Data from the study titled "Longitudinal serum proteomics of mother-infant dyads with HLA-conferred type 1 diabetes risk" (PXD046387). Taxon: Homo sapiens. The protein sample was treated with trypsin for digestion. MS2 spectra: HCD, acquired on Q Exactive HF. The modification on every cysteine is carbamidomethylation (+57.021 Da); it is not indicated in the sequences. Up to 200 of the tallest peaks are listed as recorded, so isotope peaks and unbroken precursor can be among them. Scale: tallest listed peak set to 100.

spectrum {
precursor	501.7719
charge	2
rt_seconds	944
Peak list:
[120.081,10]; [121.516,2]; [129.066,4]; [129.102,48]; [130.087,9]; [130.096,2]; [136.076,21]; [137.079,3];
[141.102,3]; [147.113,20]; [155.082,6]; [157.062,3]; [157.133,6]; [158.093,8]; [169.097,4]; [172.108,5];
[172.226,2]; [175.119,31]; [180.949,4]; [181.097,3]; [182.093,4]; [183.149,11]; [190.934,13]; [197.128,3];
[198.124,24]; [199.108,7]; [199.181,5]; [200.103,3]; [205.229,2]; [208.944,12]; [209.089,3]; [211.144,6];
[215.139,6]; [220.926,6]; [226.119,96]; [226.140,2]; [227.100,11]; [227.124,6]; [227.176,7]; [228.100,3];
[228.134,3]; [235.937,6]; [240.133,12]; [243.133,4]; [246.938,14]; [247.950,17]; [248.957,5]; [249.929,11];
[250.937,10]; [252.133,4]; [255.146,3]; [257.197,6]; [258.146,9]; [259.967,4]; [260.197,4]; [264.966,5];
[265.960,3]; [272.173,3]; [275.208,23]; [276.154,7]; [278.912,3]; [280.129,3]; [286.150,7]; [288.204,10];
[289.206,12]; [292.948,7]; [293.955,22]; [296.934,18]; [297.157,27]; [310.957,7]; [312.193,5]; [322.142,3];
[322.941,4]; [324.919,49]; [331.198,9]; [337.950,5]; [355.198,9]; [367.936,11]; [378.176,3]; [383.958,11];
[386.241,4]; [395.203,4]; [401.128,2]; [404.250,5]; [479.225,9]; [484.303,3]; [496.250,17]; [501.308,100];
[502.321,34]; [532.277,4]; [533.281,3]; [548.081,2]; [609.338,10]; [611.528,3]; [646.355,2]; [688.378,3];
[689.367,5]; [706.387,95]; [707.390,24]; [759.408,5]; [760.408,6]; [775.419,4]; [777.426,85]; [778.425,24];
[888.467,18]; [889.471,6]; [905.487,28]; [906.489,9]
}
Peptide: PQAPITGYR - 99%
PTMs: none | Formula: C45H71N13O13 | Theoretical neutral mass: 1001.5294 Da | Precursor error: -0.2 ppm | Bond coverage: 7 of 8 | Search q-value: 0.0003 | Protein match: Fibronectin (FN1, P02751) | Location: 834-842 | Protein's organism: Homo sapiens | Stretches of unproven order: G7-Y8
Ions assigned: 226.119 b2, 706.387 y6, 777.426 y7, 175.119 y1, 905.487 y8, 297.157 b3, 707.390 y6 isotope, 198.124 a2, 778.425 y7 isotope, 136.076 Imm-Y, 888.467 y8-17, 496.250 y4, 183.149 PI-28 internal, 609.338 y5, 906.489 y8 isotope, 479.225 y4-17, 158.093 y1-17, 889.471 y8-17 isotope, 215.139 IT internal, 227.124 b2 isotope, 211.144 PI internal, 759.408 y7-18, 689.367 y6-17, 172.108 QA-28 internal, 312.193 PIT internal, 395.203 y3, 169.097 AP internal, 532.277 PITGY internal, 280.129 b3-17, 141.102 AP-28 internal, 688.378 y6-18, 322.142 TGY internal, 137.079 Imm-Y isotope, 378.176 y3-17, 197.128 IT-18 internal, 200.103 QA internal, 209.089 b2-17